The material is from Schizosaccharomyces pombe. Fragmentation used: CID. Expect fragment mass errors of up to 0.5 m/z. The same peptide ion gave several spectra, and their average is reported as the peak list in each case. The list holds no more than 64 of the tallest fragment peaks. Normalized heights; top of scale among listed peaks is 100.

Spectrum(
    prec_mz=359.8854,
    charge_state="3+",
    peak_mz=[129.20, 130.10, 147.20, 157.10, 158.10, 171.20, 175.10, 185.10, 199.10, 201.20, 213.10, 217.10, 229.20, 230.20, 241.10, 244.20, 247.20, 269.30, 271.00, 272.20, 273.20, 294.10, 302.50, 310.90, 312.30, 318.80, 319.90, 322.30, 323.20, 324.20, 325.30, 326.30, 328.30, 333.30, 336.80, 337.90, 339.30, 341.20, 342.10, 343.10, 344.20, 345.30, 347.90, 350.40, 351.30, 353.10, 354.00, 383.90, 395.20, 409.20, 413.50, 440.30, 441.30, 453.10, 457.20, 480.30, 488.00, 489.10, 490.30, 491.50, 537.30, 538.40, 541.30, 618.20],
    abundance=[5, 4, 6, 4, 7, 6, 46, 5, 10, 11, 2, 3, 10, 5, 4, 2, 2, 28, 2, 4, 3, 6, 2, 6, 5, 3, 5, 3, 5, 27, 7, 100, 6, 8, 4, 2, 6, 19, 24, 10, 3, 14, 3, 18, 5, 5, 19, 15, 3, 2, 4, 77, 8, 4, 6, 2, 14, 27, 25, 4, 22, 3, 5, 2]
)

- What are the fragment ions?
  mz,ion
175.10,y1 +R
272.20,y2 +P
537.30,y5 +PPA
269.30,y5++
333.30,y6++ +K
383.90,y7++ +T
489.10,y9++ +PI
326.30,y9+++
199.10,b2 +TP
541.30,b5 +ITK
440.30,y4 or y8++
354.00,p-H2O+++
538.40,y5 iso1

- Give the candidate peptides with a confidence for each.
  TPITKPPAPR - confident, 99%